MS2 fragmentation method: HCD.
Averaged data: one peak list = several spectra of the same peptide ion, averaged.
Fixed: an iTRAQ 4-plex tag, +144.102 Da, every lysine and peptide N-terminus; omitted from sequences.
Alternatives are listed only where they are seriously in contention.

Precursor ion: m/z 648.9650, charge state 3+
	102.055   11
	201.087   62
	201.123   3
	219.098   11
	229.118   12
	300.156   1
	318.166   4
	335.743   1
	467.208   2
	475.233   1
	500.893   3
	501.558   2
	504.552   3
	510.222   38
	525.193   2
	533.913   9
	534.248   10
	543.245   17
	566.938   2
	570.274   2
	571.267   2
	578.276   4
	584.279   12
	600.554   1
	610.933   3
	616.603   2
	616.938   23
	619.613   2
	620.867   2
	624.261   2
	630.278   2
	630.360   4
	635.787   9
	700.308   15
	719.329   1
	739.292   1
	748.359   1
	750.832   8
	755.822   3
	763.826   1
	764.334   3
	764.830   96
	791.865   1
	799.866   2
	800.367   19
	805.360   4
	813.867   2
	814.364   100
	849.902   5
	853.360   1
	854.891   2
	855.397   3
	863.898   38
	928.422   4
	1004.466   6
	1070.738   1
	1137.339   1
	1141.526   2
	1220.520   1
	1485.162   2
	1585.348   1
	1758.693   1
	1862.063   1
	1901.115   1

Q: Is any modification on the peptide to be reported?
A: No, none.

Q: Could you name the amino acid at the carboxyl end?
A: It is alanine (A).

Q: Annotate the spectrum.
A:
102.055: imm E
201.087: y2-H2O
201.123: internal-EV-CO
219.098: y2
229.118: internal-EV
300.156: y3-H2O
318.166: y3
525.193: internal-HEEE
571.267: b9^2
635.787: b10^2
700.308: b11^2
755.822: b12-H2O^2
764.830: b12^2
805.360: b13-H2O^2
814.364: b13^2
854.891: b14-H2O^2
855.397: b14-H2O^2 isotope
863.898: b14^2
928.422: b15^2
1004.466: b8
1141.526: b9

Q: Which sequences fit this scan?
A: RYGSGSHDHEEEVVEA
Match confidence: 0.99